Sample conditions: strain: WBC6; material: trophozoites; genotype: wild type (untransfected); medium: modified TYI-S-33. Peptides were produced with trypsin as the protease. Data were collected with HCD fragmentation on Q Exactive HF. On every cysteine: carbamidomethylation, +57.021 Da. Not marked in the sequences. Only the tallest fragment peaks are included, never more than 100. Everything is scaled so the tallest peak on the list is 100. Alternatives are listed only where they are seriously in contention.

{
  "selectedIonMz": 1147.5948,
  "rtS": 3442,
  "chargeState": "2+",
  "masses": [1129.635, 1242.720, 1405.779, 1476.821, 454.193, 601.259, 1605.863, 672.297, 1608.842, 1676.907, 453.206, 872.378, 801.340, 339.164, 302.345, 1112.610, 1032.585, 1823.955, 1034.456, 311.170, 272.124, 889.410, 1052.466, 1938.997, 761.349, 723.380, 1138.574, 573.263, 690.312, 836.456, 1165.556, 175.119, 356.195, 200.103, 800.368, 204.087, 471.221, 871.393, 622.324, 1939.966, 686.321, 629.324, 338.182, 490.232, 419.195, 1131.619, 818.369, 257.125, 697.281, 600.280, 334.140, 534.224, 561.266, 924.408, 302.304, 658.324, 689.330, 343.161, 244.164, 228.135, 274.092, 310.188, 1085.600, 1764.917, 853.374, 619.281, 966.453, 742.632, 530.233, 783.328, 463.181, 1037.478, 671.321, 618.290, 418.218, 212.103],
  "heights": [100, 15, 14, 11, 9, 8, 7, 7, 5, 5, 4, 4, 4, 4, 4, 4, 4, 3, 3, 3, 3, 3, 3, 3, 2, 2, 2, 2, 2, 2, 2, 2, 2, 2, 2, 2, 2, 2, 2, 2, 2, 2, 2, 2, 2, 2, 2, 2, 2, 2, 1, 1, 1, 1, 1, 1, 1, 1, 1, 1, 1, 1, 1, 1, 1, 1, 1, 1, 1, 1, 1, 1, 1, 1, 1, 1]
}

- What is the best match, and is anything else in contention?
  {"QAGVDFAEAYIPPVLTTAQFR": "secure"}

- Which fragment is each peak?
  y1 = 175.119 | y5 = 622.324 | y6 = 723.380 | y7 = 836.456 | y9 = 1032.585 | y10 = 1129.635 | y11 = 1242.720 | y12 = 1405.779 | y13 = 1476.821 | y14 = 1605.863 | y15 = 1676.907 | y16 = 1823.955 | y17 = 1938.997 | b2 = 200.103 | b3 = 257.125 | b4 = 356.195 | b5 = 471.221 | b6 = 618.290 | b7 = 689.330 | b8 = 818.369 | b9 = 889.410 | b10 = 1052.466 | b11 = 1165.556 | y10-NH3 = 1112.610 | b4-H2O = 338.182 | b4-NH3 = 339.164 | b5-H2O = 453.206 | b5-NH3 = 454.193 | b6-H2O = 600.280 | b6-NH3 = 601.259 | b7-H2O = 671.321 | b7-NH3 = 672.297 | b8-H2O = 800.368 | b8-NH3 = 801.340 | b9-H2O = 871.393 | b9-NH3 = 872.378 | b10-H2O = 1034.456 | AGV internal = 228.135 | GVD internal = 272.124 | DFA internal = 334.140 | AGVD internal = 343.161 | GVDF internal = 419.195 | DFAE internal = 463.181